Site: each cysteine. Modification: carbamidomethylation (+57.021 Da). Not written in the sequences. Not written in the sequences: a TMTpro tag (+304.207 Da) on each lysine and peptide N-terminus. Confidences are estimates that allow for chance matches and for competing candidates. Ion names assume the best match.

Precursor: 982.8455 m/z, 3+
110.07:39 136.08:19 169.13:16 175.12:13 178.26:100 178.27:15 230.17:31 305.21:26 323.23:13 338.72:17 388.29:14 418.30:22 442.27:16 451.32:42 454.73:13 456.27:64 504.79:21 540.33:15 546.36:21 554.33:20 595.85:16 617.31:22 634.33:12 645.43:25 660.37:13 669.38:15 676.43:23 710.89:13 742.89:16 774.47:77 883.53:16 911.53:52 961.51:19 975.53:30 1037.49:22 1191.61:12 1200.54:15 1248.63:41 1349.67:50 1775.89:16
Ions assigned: H immonium at 110.07; y(1) at 175.12; cleaved tag at 305.21; b(1) at 418.30; b(5)^2 at 456.27; b(6)^2 at 504.79; b(2) at 546.36; b(7)^2 at 554.33; b(8)-H2O^2 at 595.85; y(4)-NH3 at 617.31; y(4) at 634.33; b(3) at 645.43; b(9)-H2O^2 at 660.37; b(9)^2 at 669.38; b(10)^2 at 742.89; b(4) at 774.47; a(5) at 883.53; b(5) at 911.53; precursor-CH4SO^3 at 961.51; y(7) at 975.53; y(9) at 1191.61; y(10) at 1248.63; y(11) at 1349.67; y(15)-CH4SO at 1775.89
Interpretation: LQVEHPVTEM(ox)ITGTDLVEW(diox)QLR
Conf.: fairly high, 85%
Mods: oxidation on M10 and dioxidation on W19
Elemental formula: C123[13C]7H209N31[15N]2O42S
Calculated monoisotopic mass: 2945.5129 Da
Error: +0.6 ppm
Backbone bonds with an ion: 15 of 21
Protein match: Methylcrotonoyl-CoA carboxylase subunit alpha, mitochondrial (Mccc1, Q99MR8)
Protein positions: 336-357
Protein's organism: Mus musculus
Residues whose order the peaks leave open: T8-E9, T14-D15, L16-E18, W19-L21

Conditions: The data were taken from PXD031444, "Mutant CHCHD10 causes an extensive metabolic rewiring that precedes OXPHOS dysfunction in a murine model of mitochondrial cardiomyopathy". Organism(s): Mus musculus. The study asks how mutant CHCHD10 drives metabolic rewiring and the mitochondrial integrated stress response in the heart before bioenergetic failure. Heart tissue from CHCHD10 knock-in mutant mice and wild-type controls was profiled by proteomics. Recorded for this sample: material: heart. Digestion: trypsin. Spectra were recorded on Orbitrap Fusion Lumos using HCD fragmentation.